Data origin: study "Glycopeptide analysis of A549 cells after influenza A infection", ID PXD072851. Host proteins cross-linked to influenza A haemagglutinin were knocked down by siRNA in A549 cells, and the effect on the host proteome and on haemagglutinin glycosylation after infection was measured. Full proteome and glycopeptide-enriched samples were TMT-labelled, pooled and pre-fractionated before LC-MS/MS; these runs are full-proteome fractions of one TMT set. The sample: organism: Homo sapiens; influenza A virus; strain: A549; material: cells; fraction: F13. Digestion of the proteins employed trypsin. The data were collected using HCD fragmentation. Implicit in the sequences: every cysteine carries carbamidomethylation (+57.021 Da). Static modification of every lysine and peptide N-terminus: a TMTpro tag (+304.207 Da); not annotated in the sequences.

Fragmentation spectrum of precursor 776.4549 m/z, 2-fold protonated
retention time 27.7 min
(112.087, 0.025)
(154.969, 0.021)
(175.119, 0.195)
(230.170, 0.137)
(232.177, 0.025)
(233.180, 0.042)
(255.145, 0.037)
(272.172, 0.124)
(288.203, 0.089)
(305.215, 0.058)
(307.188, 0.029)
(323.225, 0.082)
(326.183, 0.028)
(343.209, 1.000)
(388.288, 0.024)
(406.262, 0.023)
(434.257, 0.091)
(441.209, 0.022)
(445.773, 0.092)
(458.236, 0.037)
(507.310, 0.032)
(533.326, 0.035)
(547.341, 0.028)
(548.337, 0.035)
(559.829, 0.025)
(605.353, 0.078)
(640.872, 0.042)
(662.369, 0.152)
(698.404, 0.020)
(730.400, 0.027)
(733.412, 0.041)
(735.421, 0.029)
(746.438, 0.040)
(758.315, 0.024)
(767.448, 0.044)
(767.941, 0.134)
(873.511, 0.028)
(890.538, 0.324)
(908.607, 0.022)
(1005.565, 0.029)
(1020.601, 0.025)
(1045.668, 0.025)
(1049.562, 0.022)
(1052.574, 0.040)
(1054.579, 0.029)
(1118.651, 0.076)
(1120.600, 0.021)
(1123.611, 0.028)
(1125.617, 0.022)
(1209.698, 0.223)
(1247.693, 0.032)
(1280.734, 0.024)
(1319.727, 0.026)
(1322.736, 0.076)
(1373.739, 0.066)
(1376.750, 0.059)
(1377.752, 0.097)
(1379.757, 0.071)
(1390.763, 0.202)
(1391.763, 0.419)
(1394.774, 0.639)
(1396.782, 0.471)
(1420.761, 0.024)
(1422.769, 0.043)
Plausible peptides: {"ELDKDAPR": "confident"}
Elemental formula: C55[13C]14H116N14[15N]4O21 | Theoretical neutral mass: 1550.8914 Da | Precursor mass error: +2.5 ppm | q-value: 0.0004 | Organism: Homo sapiens | Precursor neutral mass: 1550.895 Da | Order taken from the database: none
Peaks accounted for:
mz,ion
112.087,R-NH3 immonium
175.119,y1
255.145,y2-NH3
272.172,y2
305.215,whole tag
326.183,y3-NH3
343.209,y3
406.262,a1
434.257,b1
441.209,y4-NH3
445.773,y5++
458.236,y4
547.341,b2
548.337,internal-DK
559.829,y7++
605.353,b5++
640.872,b6++
662.369,b3
767.448,prec-H2O++
767.941,prec-NH3++
873.511,y5-NH3
890.538,y5
1005.565,y6
1118.651,y7
1209.698,b5
1280.734,b6